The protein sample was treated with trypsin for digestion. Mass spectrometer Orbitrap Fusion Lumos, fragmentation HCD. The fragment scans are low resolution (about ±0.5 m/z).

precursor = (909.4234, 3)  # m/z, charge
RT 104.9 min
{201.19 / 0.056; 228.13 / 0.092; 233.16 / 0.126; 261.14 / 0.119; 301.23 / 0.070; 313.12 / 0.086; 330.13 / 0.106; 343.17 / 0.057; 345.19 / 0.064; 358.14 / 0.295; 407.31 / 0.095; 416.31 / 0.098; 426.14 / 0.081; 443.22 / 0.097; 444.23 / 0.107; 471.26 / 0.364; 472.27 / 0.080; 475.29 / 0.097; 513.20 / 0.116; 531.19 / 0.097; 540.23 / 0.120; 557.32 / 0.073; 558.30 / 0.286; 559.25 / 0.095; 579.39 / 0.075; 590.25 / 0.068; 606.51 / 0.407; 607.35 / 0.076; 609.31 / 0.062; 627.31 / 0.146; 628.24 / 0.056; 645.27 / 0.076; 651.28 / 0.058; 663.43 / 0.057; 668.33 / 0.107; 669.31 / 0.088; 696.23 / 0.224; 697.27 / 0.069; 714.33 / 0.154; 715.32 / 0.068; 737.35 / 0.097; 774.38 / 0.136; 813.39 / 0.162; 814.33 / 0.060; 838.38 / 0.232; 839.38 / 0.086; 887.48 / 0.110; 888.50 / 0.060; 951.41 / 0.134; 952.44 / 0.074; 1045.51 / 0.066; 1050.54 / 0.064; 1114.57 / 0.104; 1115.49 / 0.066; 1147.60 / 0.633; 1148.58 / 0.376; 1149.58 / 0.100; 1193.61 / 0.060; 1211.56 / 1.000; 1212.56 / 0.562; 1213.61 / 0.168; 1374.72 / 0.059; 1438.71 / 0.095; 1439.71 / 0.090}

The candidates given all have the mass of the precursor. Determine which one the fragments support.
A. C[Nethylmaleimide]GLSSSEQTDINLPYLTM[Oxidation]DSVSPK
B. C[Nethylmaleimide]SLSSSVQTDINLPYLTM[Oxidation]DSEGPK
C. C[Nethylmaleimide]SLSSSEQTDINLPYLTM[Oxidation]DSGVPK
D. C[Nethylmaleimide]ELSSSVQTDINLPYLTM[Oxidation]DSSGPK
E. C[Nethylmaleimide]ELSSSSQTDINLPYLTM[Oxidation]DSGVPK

The peptide is C[Nethylmaleimide]ELSSSVQTDINLPYLTM[Oxidation]DSSGPK (D). Match counts for b and y ions: 1 for A, 3 for B, 5 for C, 15 for D and 8 for E.

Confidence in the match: 99%
Explained peaks: y_3 +GPK 301.23 | y_5 +SS 475.29 | y_6 +D 590.25 | y_7 +M[Oxidation] 737.35 | y_8 +T 838.38 | y_9 +L 951.41 | y_10 +Y 1114.57 | y_11 +P 1211.56 | y_11^2+ 606.51 | y_13 +NL 1438.71 | b_2 +C[Nethylmaleimide]E 358.14 | b_3 +L 471.26 | b_4 +S 558.30 | b_5 +S 645.27 | b_7^2+ +SV 416.31 | y_11-18 1193.61 | b_4-18 540.23 | b_5-18 627.31 | b_6-18 714.33 | b_7-18 813.39 | a_1 201.19 | a_2 330.13 | a_3 443.22 | a_10 1147.60 | b_3 isotope 472.27 | b_4 isotope 559.25 | b_5-18 isotope 628.24 | b_6-18 isotope 715.32 | b_7-18 isotope 814.33 | y_8 isotope 839.38 | y_9 isotope 952.44 | y_10 isotope 1115.49 | y_11 isotope 1212.56 | y_13 isotope 1439.71